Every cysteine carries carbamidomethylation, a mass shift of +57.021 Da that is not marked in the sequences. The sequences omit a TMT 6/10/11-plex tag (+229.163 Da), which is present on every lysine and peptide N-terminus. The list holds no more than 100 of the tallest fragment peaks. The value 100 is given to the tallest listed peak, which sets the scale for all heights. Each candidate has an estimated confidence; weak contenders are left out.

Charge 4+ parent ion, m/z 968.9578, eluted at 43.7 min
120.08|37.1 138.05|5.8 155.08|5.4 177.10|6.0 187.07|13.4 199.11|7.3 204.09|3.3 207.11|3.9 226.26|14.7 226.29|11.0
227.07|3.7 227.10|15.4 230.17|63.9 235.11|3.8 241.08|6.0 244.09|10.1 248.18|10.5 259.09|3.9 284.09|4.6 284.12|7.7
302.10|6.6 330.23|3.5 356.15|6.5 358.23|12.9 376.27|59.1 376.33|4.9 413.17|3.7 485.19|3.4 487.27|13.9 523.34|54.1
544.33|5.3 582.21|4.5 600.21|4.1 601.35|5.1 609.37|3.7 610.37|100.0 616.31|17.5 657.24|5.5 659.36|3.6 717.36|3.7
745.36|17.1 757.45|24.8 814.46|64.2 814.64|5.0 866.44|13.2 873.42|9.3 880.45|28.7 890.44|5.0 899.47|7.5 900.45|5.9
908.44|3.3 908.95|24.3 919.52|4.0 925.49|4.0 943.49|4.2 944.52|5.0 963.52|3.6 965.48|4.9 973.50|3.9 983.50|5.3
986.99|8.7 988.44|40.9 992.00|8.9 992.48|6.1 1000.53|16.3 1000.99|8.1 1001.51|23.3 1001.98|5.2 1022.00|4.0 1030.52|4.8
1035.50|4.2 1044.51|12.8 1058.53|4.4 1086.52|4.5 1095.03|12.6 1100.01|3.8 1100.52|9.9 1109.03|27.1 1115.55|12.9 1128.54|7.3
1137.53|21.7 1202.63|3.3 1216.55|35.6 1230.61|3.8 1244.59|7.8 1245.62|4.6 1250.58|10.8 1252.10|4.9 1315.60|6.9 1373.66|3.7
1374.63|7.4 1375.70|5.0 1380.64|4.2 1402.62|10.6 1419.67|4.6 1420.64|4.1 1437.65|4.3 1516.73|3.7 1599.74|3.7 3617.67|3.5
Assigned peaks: 120.08 = immonium F; 155.08 = internal GP; 187.07 = internal GE; 199.11 = internal PE-CO; 207.11 = internal FS-CO; 227.10 = internal PE; 230.17 = cleaved tag; 235.11 = internal FS; 241.08 = internal EE-H2O; 244.09 = internal QD; 259.09 = internal EE; 284.09 = internal DGE-H2O; 284.12 = internal EGP; 302.10 = internal DGE; 330.23 = a1; 358.23 = b1; 376.27 = y1; 413.17 = internal EGPE; 485.19 = internal PEEE; 487.27 = b2; 523.34 = y2; 600.21 = internal PEEED; 601.35 = internal GEKG; 610.37 = y3; 616.31 = b3; 657.24 = internal PEEEDG; 717.36 = a4; 745.36 = b4; 757.45 = y4; 814.46 = y5; 873.42 = b5; 880.45 = b11 2+; 908.95 = b12 2+; 925.49 = y6-H2O; 983.50 = y7-NH3; 988.44 = b6; 992.48 = b14-NH3 2+; 1000.53 = y7; 1000.99 = b14 2+; 1035.50 = b15-H2O 2+; 1044.51 = b15 2+; 1100.52 = b16-NH3 2+; 1109.03 = b16 2+; 1115.55 = y8; 1128.54 = b17-H2O 2+; 1137.53 = b17 2+; 1216.55 = b8; 1244.59 = y9; 1250.58 = b19 2+; 1402.62 = b10; 1599.74 = y12
Putative peptide: QEEEQDLDGEKGPSSEGPEEEDGEGFSFK
Match confidence: confident, 99%
Runners-up: none in contention
Mods: only the fixed ones
Calculated monoisotopic mass: 3871.8004 Da
Precursor mass error: +0.4 ppm
Intensity explained: 75%
Backbone bonds with an ion: 23 of 28
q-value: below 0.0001
Source protein: Matrix-remodeling-associated protein 7 (MXRA7, P84157)
Residues: 114-142
Protein's organism: Homo sapiens
Neutral mass: 3871.802 Da

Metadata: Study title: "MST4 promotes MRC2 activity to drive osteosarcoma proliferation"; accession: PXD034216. Organism: Homo sapiens. Conditions of this sample: strain: SaOS-2; material: osteosarcoma cells; tmt mix: MST4 overexpression and empty vector control, three replicates each. The proteins underwent trypsin digestion. Instrument: Orbitrap Fusion; fragmentation: HCD.